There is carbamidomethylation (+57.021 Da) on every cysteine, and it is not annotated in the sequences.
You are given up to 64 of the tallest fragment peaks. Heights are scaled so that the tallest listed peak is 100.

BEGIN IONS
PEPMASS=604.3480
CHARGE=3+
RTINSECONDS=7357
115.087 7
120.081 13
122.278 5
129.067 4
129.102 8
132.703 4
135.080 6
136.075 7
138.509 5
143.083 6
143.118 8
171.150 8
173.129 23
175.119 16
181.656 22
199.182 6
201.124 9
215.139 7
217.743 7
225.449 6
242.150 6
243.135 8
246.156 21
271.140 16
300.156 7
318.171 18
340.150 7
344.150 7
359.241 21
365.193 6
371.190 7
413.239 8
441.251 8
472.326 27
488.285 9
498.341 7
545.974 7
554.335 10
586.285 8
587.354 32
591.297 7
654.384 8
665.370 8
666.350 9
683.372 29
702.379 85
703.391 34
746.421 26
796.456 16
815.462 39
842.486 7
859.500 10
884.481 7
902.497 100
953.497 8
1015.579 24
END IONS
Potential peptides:
- AAQLGIELLSLDDLLAR (high, 99%)
Modified residues: none
Elemental formula: C80H139N21O26
Monoisotopic mass: 1810.0200 Da
Share of listed intensity explained: 64%
Bonds covered: 13 of 16
Measured neutral mass: 1810.022 Da
Residues whose order the peaks leave open: L4-I6
Peak annotations: 175.119 is y1 +R; 246.156 is y2 +A; 359.241 is y3 +L; 472.326 is y4 +L; 587.354 is y5 +D; 702.379 is y6 +D; 815.462 is y7 +L; 902.497 is y8 +S; 1015.579 is y9 +L; 143.083 is b2 +AA; 271.140 is b3 +Q; 554.335 is b6 +LGI; 683.372 is b7 +E; 796.456 is b8 +L; 884.481 is y8-H2O; 666.350 is b7-NH3; 115.087 is a2; 173.129 is int(LS-CO); 201.124 is int(LS); 215.139 is int(IE-CO); 242.150 is int(QL); 243.135 is int(IE); 300.156 is int(GIE); 413.239 is int(LGIE)

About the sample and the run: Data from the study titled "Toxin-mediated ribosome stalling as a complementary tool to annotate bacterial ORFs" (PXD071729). The analysed material came from Mycobacterium tuberculosis H37Rv. Cultures induced with anhydrotetracycline 36 h, labelled with azidohomoalanine 12 h; newly synthesized proteins captured on alkyne click-chemistry resin, on-column trypsin digestion; label-free LC-MS/MS on Orbitrap Eclipse. Digestion: trypsin. The experiment used Orbitrap Eclipse as its mass spectrometer.